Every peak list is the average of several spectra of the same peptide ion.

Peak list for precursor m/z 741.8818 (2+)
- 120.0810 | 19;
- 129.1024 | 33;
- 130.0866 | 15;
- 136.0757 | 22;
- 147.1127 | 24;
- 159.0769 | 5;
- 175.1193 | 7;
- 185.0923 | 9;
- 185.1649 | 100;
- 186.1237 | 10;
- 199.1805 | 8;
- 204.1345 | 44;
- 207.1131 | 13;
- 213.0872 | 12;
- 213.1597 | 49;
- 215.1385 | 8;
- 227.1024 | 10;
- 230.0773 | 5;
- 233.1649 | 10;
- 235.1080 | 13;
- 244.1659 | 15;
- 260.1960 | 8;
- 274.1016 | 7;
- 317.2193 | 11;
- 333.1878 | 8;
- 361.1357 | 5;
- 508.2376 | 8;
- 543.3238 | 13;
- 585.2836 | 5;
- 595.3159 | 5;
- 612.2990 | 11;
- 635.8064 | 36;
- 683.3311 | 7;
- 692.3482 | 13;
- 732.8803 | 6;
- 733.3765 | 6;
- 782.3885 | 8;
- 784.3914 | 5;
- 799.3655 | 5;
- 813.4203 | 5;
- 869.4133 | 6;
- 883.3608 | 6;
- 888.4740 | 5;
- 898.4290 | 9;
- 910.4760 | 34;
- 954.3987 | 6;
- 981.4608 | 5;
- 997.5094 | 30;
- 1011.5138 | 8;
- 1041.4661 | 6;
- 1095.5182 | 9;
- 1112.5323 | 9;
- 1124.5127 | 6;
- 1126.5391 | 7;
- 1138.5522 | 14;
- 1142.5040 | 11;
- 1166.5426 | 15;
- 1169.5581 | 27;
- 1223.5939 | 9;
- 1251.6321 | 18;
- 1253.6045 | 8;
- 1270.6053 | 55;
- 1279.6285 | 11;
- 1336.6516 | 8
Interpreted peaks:
a2 185.1649
y13 1270.6053
b2 213.1597
y2 204.1345
y13++ 635.8064
y1-H2O 129.1024
y12 1169.5581
y1 147.1127
immonium F 120.0810
a13 1251.6321
b12 1166.5426
y1-NH3 130.0866
a12 1138.5522
b13 1279.6285
y3 317.2193
y2-H2O 186.1237
b11 1095.5182
y11 1112.5323
internal-SP 185.0923
b5 508.2376
internal-LT 215.1385
b14 1336.6516
prec-H2O++ isotope 733.3765
prec-H2O++ 732.8803
internal-TG 159.0769
b10 981.4608
y12++ 585.2836
Ranking:
1. VLTGDSPFAANALGK plus a sodium ion in place of a proton (+21.982 Da), site not determined 99%

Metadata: Sample source (organism): Escherichia coli. Frag. method: HCD.